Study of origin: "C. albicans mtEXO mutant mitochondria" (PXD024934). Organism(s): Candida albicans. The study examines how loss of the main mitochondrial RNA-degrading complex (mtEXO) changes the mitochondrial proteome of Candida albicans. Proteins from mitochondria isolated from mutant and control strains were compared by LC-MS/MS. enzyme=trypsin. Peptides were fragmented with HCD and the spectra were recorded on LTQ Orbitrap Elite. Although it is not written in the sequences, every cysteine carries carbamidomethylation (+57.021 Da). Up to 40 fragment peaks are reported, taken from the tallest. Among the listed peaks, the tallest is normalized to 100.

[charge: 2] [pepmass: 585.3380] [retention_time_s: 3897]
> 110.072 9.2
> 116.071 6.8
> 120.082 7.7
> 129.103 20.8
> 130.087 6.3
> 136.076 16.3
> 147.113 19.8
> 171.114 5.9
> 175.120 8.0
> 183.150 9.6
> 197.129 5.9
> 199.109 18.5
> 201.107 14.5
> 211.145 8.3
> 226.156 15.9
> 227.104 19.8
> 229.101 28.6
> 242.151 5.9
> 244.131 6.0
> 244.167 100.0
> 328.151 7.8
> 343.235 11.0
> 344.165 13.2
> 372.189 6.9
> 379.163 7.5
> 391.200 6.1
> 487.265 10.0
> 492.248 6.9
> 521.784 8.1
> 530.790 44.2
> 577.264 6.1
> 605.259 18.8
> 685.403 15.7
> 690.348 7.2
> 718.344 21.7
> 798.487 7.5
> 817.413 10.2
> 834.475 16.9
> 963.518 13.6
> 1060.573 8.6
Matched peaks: y1 (175.120), y5 (487.265), y7 (685.403), y8 (798.487), b3 (244.131), b4 (372.189)
Call: SGVQIVVGTPGR (0.90)
Modified residues: none; Precursor mass error: +4.3 ppm; Backbone bonds with an ion: 5 of 11; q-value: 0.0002